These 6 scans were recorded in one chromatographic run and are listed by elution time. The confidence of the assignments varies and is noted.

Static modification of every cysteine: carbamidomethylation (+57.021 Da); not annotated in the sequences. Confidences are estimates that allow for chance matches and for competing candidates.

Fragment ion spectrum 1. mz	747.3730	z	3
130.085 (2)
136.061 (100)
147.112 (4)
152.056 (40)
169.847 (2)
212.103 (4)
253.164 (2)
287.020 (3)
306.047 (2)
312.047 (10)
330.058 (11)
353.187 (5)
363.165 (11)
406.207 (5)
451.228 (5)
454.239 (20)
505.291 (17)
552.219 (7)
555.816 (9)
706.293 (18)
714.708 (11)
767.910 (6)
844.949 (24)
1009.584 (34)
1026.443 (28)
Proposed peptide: LRS[Phospho]DPGPPTETPSQRPSPLK (strong)
Calculated monoisotopic mass: 2239.0998 Da | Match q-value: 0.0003
Peak identities: y1 147.11, y9 1009.58, y9^2+ 505.29, y10^2+ 555.82, y14^2+ 767.91, y16^2+ 844.95, b4 552.22, b6 706.29, y1-NH3 130.09, b2-NH3 253.16, b4-H3PO4 454.24, b7-H3PO4^2+ 353.19, precursor-H3PO4^3+ 714.71

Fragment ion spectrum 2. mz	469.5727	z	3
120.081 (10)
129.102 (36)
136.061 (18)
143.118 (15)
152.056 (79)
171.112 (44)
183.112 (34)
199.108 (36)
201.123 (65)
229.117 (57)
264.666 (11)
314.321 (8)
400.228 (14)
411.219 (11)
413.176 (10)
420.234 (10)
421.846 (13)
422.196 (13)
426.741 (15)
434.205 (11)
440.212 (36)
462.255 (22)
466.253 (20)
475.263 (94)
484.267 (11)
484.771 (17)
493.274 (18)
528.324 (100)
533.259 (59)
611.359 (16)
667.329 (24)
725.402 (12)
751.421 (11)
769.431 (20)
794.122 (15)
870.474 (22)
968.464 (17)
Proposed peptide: LDIPTGTT[Phospho]PQRK (strong); LDIPTGT[Phospho]TPQRK (very weak)
The peaks do not settle the modification site.
Calculated monoisotopic mass: 1405.6966 Da
Peak identities for the leading candidate: y4 528.32, y4^2+ 264.67, y7^2+ 434.21, y8 968.46, y9^2+ 533.26, b2 229.12, y1-H2O 129.10, y5-H3PO4 611.36, y7-H3PO4 769.43, y8-H3PO4 870.47, y9-H3PO4^2+ 484.27, a2 201.12

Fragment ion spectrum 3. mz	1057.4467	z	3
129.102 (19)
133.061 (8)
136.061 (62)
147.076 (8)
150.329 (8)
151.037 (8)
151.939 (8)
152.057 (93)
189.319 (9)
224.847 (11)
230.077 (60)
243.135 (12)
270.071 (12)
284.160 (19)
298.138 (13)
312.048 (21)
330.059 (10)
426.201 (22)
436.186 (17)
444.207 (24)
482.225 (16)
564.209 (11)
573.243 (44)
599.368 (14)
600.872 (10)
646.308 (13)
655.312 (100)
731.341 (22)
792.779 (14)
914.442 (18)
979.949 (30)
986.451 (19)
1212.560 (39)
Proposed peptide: STLESEKPGS[Phospho]PEAAETS[Phospho]PPSNIIDHCEK (very weak); S[Phospho]TLESEKPGSPEAAETS[Phospho]PPSNIIDHCEK (very weak); STLES[Phospho]EKPGSPEAAETS[Phospho]PPSNIIDHCEK (very weak); S[Phospho]TLESEKPGS[Phospho]PEAAETSPPSNIIDHCEK (very weak)
The peaks do not settle the modification site.
Peak identities for the leading candidate: y3 436.19, y4 573.24, y7 914.44, y10 1212.56, y11^2+ 655.31, y1-H2O 129.10, y11-H2O^2+ 646.31, b3-H2O 284.16, int PEA 298.14

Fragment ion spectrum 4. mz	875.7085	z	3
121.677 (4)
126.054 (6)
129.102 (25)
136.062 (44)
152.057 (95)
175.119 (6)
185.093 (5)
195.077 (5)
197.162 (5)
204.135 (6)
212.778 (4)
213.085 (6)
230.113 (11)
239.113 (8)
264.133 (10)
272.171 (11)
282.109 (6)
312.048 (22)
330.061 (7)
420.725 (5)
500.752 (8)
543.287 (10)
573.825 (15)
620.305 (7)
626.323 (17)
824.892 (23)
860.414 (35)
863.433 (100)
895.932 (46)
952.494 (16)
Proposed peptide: TQS[Phospho]S[Phospho]ASLAASYAAQQHPQAAASYR (very weak); TQS[Phospho]SAS[Phospho]LAASYAAQQHPQAAASYR (very weak); TQSS[Phospho]AS[Phospho]LAASYAAQQHPQAAASYR (very weak)
The peaks do not settle the modification site.
Peak identities for the leading candidate: y1 175.12, y8 863.43, y9^2+ 500.75, y15^2+ 824.89, y16^2+ 860.41, y17^2+ 895.93, b2 230.11, b2-NH3 213.09

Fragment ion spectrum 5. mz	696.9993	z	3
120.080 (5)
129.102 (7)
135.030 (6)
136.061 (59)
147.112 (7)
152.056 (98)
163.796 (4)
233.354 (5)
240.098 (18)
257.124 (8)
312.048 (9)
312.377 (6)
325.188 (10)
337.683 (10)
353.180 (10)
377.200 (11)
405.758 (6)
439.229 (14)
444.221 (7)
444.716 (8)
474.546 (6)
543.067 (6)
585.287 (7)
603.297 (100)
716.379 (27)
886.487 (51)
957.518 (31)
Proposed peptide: QQLS[Phospho]PSPGQEAGILPETEK (weak); QQLSPS[Phospho]PGQEAGILPETEK (very weak)
The peaks do not settle the modification site.
Peak identities for the leading candidate: y1 147.11, y3 377.20, y5 603.30, y6 716.38, y8 886.49, y9 957.52, b2 257.12, y1-H2O 129.10, y5-H2O 585.29, b2-NH3 240.10, b3-NH3 353.18, b4-H3PO4 439.23

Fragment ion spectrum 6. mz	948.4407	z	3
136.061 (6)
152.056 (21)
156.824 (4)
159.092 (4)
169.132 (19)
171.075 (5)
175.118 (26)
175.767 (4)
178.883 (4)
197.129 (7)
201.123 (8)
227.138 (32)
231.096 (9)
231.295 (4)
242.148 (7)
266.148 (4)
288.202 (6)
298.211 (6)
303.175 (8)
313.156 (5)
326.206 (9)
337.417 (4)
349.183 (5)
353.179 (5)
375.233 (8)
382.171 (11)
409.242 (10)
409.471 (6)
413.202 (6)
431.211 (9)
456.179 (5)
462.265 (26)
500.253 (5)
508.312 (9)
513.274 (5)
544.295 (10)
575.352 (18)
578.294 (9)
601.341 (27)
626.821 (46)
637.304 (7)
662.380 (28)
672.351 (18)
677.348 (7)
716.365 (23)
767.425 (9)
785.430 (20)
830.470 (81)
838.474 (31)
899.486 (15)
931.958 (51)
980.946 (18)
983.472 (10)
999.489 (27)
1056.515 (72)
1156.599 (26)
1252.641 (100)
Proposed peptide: VTTEIQLPSQS[Phospho]PVEEQS[Phospho]PASLSSLR (strong); VTTEIQLPS[Phospho]QSPVEEQS[Phospho]PASLSSLR (very weak)
The peaks do not settle the modification site.
Calculated monoisotopic mass: 2842.3039 Da
Peak identities for the leading candidate: y1 175.12, y2 288.20, y3 375.23, y4 462.27, y5 575.35, y6 662.38, y8 830.47, b2 201.12, b4 431.21, b5 544.30, b6 672.35, b7 785.43, y9-H3PO4 899.49, y11-H3PO4 1156.60, y18-H3PO4^2+ 980.95, b4-H2O 413.20, b7-H2O 767.43

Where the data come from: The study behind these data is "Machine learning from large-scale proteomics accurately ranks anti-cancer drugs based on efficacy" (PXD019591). Organism of origin: Homo sapiens. Sample conditions: material: cancer cell line. Peptides were produced with trypsin as the protease. Instrument = Q Exactive Plus.